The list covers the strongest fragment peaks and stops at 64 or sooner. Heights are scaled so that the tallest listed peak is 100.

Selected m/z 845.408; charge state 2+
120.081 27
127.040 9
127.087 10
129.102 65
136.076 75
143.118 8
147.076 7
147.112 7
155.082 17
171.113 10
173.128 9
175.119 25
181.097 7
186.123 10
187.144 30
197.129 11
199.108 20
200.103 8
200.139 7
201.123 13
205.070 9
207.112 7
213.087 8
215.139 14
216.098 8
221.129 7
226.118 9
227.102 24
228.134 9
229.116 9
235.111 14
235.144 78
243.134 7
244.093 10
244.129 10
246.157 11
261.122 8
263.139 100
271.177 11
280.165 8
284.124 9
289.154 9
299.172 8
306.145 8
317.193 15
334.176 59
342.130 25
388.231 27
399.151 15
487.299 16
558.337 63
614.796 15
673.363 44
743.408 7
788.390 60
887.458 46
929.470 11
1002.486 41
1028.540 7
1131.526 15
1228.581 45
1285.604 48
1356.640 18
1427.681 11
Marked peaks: 175.119 -> y1; 246.157 -> y2; 317.193 -> y3; 388.231 -> y4; 487.299 -> y5; 558.337 -> y6; 673.363 -> y7; 788.390 -> y8; 887.458 -> y9; 1002.486 -> y10; 1131.526 -> y11; 1228.581 -> y12; 614.796 -> y12 2+; 1285.604 -> y13; 1356.640 -> y14; 1427.681 -> y15; 263.139 -> b2; 334.176 -> b3; 235.144 -> a2; 127.087 -> internal-GP-CO; 143.118 -> internal-AV-CO; 155.082 -> internal-GP; 171.113 -> internal-AV; 199.108 -> internal-PE-CO; 200.103 -> internal-AAG; 226.118 -> internal-AGP; 227.102 -> internal-PE; 284.124 -> internal-GPE; 306.145 -> internal-YAA; 342.130 -> internal-PED; 399.151 -> internal-GPED; 136.076 -> immonium Y
Sequence: VYAAGPEDVDDAVAAAR (prob. 99%)
PTMs: none | Elemental formula: C72H112N20O27 | Share of listed intensity explained: 72% | Cleavages seen: 15 of 16 | Neutral mass: 1688.801 Da | Cleavage: one end was not made by the enzyme | Residues the ladder does not order: V1-Y2

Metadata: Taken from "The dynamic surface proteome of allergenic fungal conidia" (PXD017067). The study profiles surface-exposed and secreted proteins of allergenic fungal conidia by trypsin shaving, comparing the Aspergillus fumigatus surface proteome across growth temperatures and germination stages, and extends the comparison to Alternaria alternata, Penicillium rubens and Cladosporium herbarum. Live conidia washed in ammonium bicarbonate, shaved with trypsin for 5 min, filtered and dried; secreted proteins purified by C4 SPE and digested. Nano-RSLC C18 reversed-phase, Q Exactive Plus/HF, positive mode, Top10 DDA with HCD. Sample conditions: organism: Alternaria alternata; material: resting conidia. The protease here was trypsin.